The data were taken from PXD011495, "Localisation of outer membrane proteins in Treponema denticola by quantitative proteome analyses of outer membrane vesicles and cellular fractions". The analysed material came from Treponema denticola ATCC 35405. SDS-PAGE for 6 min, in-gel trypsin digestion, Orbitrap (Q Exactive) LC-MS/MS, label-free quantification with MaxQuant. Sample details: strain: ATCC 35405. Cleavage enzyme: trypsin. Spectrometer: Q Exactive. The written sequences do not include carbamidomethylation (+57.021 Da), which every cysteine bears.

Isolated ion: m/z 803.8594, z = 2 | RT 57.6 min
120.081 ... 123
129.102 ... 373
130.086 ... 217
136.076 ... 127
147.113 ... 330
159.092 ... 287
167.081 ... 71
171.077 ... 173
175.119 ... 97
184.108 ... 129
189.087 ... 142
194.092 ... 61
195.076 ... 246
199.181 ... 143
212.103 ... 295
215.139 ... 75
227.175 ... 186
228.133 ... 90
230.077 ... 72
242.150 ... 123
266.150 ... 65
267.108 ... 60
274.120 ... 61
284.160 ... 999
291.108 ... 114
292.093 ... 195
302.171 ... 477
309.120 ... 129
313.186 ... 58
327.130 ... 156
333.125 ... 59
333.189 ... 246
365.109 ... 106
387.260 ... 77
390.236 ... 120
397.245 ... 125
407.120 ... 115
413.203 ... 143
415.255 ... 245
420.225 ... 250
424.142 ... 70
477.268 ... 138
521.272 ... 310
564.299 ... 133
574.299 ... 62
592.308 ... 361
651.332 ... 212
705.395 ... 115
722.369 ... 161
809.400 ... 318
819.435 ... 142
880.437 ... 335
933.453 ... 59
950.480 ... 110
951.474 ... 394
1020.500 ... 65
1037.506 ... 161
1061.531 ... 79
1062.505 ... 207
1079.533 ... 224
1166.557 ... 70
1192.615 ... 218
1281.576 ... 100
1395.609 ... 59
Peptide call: NPNDESMNIATSWK (99%)
PTMs: none | Monoisotopic mass: 1605.7093 Da | Explained intensity: 39% | Cleavages seen: 12 of 13 | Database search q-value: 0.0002 | Precursor neutral mass: 1605.704 Da
Ion assignments: 147.11 (y1 +K), 333.19 (y2 +W), 420.23 (y3 +S), 521.27 (y4 +T), 592.31 (y5 +A), 705.40 (y6 +I), 819.44 (y7 +N), 950.48 (y8 +M), 1037.51 (y9 +S), 1166.56 (y10 +E), 1281.58 (y11 +D), 1395.61 (y12 +N), 212.10 (b2 +NP), 129.10 (y1-H2O), 130.09 (y1-NH3), 574.30 (y5-H2O), 933.45 (y8-NH3), 194.09 (b2-H2O), 195.08 (b2-NH3), 309.12 (b3-NH3), 424.14 (b4-NH3), 184.11 (a2), 327.13 (int. PND), 333.13 (int. SMN), 159.09 (imm W)